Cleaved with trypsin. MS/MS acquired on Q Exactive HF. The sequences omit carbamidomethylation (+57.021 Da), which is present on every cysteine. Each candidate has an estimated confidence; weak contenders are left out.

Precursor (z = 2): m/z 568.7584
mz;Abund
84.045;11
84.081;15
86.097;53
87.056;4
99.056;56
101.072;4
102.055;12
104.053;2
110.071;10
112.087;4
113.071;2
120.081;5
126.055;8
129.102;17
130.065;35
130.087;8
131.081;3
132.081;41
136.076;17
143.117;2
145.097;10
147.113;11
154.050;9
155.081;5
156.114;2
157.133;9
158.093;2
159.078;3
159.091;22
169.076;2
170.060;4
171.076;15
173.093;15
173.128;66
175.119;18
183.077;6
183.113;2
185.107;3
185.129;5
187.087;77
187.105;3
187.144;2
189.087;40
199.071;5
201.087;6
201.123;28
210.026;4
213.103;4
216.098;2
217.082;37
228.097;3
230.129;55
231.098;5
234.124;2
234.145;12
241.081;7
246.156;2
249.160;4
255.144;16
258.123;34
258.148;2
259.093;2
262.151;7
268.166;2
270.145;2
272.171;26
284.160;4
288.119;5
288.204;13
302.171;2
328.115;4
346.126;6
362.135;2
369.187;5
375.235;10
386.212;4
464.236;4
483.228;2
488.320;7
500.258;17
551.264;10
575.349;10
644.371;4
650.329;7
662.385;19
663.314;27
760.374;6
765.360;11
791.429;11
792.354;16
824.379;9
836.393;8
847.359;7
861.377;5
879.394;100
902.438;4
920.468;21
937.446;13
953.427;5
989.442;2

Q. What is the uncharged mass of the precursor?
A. Applying (m/z − 1.00728) × 2 yields 1135.502 Da.

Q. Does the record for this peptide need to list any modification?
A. No.

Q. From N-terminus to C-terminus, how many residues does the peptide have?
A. A total of 9 residues.

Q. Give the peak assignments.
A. y1 +R = 175.119; y2 +P = 272.171; y3 +N = 386.212; y4 +N = 500.258; y5 +Y = 663.314; y6 +E = 792.354; y7 +S = 879.394; b2 +AW = 258.123; y1-NH3 = 158.093; y2-NH3 = 255.144; y3-NH3 = 369.187; y4-NH3 = 483.228; y7-H2O = 861.377; a2 = 230.129; imm. E-H2O = 84.045; imm. N = 87.056; imm. E = 102.055; imm. R-NH3 = 112.087; imm. Y = 136.076; imm. W = 159.091

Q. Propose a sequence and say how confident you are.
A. AWSEYNNPR
Conf.: almost certain

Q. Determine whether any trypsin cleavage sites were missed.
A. No site was missed.